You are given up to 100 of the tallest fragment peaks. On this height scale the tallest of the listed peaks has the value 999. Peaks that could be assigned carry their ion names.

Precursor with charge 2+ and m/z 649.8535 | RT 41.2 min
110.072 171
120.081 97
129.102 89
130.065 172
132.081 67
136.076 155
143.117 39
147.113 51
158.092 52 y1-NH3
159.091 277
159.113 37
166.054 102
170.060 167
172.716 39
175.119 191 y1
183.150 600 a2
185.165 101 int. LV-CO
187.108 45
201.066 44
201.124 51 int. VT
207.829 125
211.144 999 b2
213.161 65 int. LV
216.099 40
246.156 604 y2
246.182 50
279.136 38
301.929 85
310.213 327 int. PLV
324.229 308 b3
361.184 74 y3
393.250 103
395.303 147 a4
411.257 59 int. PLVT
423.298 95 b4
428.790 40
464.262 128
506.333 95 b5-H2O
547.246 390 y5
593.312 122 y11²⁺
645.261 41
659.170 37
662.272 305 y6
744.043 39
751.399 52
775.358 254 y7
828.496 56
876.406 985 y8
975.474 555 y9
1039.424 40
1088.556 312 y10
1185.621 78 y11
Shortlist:
1) LPLVTIDGEDAR (confidence 0.99)
Modified residues: none
Precursor mass error: +3.6 ppm
Residues the ladder does not order: G8-E9

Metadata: Peptides were produced with trypsin as the protease. Mass spectrometer Q Exactive, fragmentation HCD.